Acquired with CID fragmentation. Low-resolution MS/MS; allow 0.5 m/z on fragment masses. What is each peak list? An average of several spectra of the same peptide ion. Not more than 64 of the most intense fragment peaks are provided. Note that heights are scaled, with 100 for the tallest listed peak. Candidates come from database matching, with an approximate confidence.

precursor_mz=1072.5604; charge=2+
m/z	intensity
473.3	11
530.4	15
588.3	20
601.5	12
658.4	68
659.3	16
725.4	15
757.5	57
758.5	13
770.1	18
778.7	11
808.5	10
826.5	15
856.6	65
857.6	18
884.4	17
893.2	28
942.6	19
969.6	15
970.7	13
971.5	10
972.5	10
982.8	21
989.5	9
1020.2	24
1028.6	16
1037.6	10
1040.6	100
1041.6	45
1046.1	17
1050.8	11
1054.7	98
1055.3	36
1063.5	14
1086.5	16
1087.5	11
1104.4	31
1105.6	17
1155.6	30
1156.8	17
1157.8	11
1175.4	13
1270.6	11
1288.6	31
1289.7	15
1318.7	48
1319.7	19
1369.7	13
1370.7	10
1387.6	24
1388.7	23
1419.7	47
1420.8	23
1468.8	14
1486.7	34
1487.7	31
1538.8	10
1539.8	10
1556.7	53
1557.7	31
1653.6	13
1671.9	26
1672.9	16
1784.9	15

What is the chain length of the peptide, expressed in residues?
Its length is 21 residues.

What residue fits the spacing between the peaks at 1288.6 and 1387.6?
The separation is 99.0, consistent with valine (V) at residue mass 99.1.

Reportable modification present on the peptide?
No, there is none to report.

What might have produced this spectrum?
YPVIDHTYDAIVVGAGGAGLR
Reliability: almost certain

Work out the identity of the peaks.
1040.6 -> y12, 658.4 -> y8, 856.6 -> y10, 757.5 -> y9, 1556.7 -> y16, 1318.7 -> y14, 1419.7 -> y15, 1041.6 -> y12 M+1, 1486.7 -> b13, 1104.4 -> b9, 1487.7 -> b13 M+1, 1557.7 -> y16 M+1, 1288.6 -> b11, 1155.6 -> y13, 893.2 -> y18^2, 1671.9 -> y17 or b16, 1387.6 -> b12, 1388.7 -> b12 M+1, 1420.8 -> y15 M+1, 588.3 -> b5, 942.6 -> y19^2, 1319.7 -> y14 M+1, 857.6 -> y10 M+1, 1105.6 -> b9 M+1, 1086.5 -> b9-H2O, 659.3 -> y8 M+1, 1784.9 -> y18, 725.4 -> b6, 1289.7 -> b11 M+1, 826.5 -> b7, 969.6 -> y11, 530.4 -> y6, 1063.5 -> precursor-H2O^2, 1468.8 -> b13-H2O, 1369.7 -> b12-H2O, 1175.4 -> b10, 758.5 -> y9 M+1, 601.5 -> y7, 473.3 -> y5 or b4, 1087.5 -> b9-H2O M+1, 1270.6 -> b11-H2O, 1539.8 -> y16-H2O M+1, 1538.8 -> y16-H2O, 1370.7 -> b12-H2O M+1, 808.5 -> b7-H2O, 989.5 -> b8

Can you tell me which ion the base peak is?
The ion y12 accounts for m/z 1040.6: the last 12 residues (AIVVGAGGAGLR), charge 1+.

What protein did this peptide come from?
Probable succinate dehydrogenase [ubiquinone] flavoprotein subunit, mitochondrial (sdh1, Q9UTJ7), residues 48 to 68.

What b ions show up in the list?
b5, b6, b7, b8, b9, b10, b11, b12 and b13.

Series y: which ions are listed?
y6, y7, y8, y9, y10, y11, y12, y13, y14, y15, y16, y18 and y19.